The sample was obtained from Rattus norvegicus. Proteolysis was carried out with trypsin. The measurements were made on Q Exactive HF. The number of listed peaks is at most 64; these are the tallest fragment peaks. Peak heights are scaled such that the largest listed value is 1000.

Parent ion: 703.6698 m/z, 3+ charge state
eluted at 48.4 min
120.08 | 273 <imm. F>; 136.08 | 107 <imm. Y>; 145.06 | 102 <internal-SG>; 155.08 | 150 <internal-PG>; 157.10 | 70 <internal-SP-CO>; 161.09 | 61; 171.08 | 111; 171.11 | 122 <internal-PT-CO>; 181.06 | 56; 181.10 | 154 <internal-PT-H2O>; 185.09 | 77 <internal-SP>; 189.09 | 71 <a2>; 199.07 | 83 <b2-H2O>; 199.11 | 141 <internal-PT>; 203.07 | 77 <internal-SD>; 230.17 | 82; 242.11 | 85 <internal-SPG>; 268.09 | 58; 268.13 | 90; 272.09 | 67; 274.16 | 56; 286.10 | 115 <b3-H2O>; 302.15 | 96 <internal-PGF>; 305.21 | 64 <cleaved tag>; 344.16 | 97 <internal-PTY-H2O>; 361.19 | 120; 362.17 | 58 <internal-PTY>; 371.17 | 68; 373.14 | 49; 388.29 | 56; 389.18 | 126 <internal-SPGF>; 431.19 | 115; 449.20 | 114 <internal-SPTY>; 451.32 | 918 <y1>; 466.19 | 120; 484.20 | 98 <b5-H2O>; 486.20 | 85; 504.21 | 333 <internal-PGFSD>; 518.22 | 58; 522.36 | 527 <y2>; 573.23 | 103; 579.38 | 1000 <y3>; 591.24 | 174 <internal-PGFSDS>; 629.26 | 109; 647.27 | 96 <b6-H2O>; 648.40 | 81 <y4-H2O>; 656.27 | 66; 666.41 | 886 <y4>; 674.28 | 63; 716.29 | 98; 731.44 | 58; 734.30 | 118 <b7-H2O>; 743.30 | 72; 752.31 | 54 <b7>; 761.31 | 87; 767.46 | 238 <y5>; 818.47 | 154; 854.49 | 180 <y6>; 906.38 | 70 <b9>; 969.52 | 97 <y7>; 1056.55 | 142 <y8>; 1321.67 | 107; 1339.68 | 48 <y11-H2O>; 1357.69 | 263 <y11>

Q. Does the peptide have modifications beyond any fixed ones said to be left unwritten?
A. Yes, the following: a TMTpro tag on K18.

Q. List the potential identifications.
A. ESSPTYSPGFSDSTSGAK(tmtpro) - 0.99

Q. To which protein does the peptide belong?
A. Microtubule-associated protein 1B (Map1b, P15205), residues 1784 to 1801.

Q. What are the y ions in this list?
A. y1, y2, y3, y4, y5, y6, y7, y8 and y11.

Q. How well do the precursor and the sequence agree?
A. Using the theoretical m/z of 703.6696, one obtains an error of +0.2 ppm.